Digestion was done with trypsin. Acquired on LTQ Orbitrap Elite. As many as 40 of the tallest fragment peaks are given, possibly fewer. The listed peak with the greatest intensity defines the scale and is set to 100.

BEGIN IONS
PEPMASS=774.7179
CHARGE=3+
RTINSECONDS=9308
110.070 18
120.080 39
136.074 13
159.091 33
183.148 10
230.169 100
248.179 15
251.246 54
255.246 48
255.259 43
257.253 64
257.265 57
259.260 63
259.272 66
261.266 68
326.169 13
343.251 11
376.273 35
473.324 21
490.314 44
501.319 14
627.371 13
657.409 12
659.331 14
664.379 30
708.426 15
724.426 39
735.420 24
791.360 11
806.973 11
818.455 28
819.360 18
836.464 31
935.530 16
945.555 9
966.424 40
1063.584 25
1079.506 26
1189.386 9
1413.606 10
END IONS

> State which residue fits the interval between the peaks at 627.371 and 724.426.
Observed difference: 97.055. Matching residue: proline (P). Residue mass: 97.053.

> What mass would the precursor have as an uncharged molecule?
2321.132 Da, calculated as (m/z − 1.00728) × 3.

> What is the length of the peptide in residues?
Length: 14 residues.

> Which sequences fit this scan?
1. [TMT6plex]-WNEC[Carbamidomethyl]FLFEGWPHNK[TMT6plex] | confident

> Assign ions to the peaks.
- imm(H), 110.070
- imm(F), 120.080
- imm(W), 159.091
- intact tag, 230.169
- y1, 376.273
- y2, 490.314
- y3, 627.371
- b3, 659.331
- y4, 724.426
- a4, 791.360
- b4, 819.360
- b5, 966.424
- b6, 1079.506